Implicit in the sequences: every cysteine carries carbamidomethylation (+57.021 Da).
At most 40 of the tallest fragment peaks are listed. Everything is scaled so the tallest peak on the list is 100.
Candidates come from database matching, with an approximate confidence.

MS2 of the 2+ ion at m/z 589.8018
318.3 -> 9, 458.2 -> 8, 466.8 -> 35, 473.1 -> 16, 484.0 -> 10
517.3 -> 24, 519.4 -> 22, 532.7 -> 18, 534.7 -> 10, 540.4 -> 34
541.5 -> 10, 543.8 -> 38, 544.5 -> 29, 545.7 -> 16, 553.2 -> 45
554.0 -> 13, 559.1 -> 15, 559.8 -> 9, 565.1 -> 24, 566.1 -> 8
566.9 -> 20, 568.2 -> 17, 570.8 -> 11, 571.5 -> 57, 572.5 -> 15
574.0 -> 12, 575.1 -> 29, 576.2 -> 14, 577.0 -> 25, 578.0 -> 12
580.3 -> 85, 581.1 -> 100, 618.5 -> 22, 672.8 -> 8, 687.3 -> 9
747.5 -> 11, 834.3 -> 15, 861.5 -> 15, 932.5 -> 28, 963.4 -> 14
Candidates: {"VFANEVNSHR(+6)": "99%"}
Precursor mass error: -3.8 ppm
Share of listed intensity explained: 30%
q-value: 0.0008
Assignments: [(581.1, "precursor-18(2+)"), (466.8, "y8(2+)"), (540.4, "y9(2+)"), (932.5, "y8"), (519.4, "y4"), (618.5, "y5"), (861.5, "y7 or b8"), (747.5, "y6"), (318.3, "y2 or b3")]

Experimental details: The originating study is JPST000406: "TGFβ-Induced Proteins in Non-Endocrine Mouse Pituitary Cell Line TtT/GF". Sample source (organism): Mus musculus. The sample: strain: TtT/GF; material: cultured cells; silac mix: vehicle (light) and TGFβ (heavy); fraction: fraction 16. Peptides were produced with trypsin as the protease. Instrument: LTQ Orbitrap. The fragment scans are low resolution (about ±0.5 m/z).